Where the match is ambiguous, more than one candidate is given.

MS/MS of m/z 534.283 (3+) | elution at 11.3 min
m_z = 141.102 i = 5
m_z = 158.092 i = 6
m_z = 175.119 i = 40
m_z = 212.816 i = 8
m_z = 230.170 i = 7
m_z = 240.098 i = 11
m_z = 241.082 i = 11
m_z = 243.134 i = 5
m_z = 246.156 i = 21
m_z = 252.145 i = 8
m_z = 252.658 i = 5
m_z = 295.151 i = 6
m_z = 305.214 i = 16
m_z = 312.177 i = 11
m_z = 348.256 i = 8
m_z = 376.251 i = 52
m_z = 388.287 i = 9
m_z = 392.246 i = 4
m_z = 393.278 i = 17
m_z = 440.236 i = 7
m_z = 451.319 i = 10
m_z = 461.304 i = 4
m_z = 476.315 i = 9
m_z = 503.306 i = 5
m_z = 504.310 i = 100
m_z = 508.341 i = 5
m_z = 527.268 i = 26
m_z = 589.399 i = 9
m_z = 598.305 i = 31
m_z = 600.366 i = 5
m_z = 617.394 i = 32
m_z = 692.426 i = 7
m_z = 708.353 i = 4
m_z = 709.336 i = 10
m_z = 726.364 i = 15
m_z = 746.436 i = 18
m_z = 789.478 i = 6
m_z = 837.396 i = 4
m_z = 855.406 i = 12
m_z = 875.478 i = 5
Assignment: [TMTpro]-AQLEEQASQHR (almost certain)
Modified residues: a TMTpro tag on the N-terminus
Elemental formula: C60[13C]7H110N20[15N]2O23
Calculated mass: 1599.8290 Da
Intensity explained: 75%
Bond coverage: 10 of 10
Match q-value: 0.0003
Organism: Rattus norvegicus
Neutral mass: 1599.827 Da
Matched peaks: 175.12 = y1 +R | 312.18 = y2 +H | 440.24 = y3 +Q | 527.27 = y4 +S | 598.31 = y5 +A | 726.36 = y6 +Q | 855.41 = y7 +E | 376.25 = b1 +[TMTpro]-A | 504.31 = b2 +Q | 617.39 = b3 +L | 746.44 = b4 +E | 875.48 = b5 +E | 158.09 = y1-NH3 | 295.15 = y2-NH3 | 708.35 = y6-H2O | 709.34 = y6-NH3 | 837.40 = y7-H2O | 600.37 = b3-NH3 | 348.26 = a1 | 476.32 = a2 | 589.40 = a3 | 243.13 = internal LE | 305.21 = whole tag

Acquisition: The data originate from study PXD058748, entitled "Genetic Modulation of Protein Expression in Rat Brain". The sample under study is from Rattus norvegicus. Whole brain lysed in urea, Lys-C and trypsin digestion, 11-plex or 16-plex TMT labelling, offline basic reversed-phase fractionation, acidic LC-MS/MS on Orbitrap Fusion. Sample details: material: whole brain. Proteins were digested with trypsin. Spectra were recorded on Orbitrap Fusion using HCD fragmentation.